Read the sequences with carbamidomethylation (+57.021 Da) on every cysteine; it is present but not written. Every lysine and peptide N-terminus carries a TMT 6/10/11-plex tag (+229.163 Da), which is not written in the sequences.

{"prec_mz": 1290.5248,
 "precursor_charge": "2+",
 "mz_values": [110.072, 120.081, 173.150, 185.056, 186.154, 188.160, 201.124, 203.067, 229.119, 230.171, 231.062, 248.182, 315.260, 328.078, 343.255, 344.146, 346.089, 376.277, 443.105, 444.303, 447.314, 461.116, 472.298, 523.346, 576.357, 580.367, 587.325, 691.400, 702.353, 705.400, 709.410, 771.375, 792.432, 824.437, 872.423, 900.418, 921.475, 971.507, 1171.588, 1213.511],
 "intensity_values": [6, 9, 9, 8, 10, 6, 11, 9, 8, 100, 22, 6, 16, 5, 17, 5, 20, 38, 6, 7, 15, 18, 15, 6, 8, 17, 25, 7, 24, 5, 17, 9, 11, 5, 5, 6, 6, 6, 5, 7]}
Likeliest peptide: LEDDS(ph)EES(ph)DAEFDEGFK (very high)
Monoisotopic mass: 2579.0283 Da; From protein: DNA excision repair protein ERCC-6 (Ercc6, F8VPZ5); Taxon: Mus musculus; Observed mass: 2579.035 Da; Residues whose order the peaks leave open: S5-D9, A10-E11
Ions assigned:
mz,ion
120.081,imm F
203.067,DD-CO internal
230.171,intact tag
231.062,DD internal
315.260,a1
343.255,b1
376.277,y1
444.303,a2
472.298,b2
523.346,y2
580.367,y3
587.325,b3
691.400,y4-H2O
702.353,b4
709.410,y4
771.375,b5-H3PO4
824.437,y5
900.418,b6-H3PO4
971.507,y6
1171.588,y8

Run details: Taxonomy: Mus musculus. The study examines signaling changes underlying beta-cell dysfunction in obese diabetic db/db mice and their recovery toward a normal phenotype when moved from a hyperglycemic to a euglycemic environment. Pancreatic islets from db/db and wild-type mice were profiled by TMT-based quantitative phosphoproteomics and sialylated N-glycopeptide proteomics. Sample conditions: strain: C57BL/6J; material: pancreatic islets.